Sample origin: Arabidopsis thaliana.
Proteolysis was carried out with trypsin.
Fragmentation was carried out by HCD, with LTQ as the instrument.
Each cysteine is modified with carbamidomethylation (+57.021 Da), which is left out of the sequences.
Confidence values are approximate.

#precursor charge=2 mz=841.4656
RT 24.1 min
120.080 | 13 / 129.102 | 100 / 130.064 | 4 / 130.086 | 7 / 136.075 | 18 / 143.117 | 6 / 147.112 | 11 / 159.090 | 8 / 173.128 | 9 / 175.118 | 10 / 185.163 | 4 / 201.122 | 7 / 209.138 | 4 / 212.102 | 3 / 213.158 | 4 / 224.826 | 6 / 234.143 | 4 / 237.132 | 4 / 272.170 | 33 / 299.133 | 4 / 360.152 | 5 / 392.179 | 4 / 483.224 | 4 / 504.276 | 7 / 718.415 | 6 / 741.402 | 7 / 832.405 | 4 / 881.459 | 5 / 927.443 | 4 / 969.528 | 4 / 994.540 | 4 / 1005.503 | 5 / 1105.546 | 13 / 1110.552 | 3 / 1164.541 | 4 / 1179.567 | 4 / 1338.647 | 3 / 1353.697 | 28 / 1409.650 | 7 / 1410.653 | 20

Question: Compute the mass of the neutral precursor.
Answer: The expression (m/z − 1.00728) × 2 evaluates to 1680.917 Da.

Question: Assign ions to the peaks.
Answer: 129.102 y_1-H2O, 1353.697 y_12, 136.075 Imm-Y, 120.080 Imm-F, 147.112 y_1, 173.128 a_2, 504.276 y_5, 130.086 y_1-NH3, 741.402 y_13++, 201.122 b_2, 718.415 y_7, 881.459 y_8, 360.152 PFD internal, 994.540 y_9, 392.179 DLY internal

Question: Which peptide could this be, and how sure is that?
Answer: SLKPFDLYTIGNSVK
Match probability: 0.99

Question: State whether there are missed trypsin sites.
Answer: Count: 0.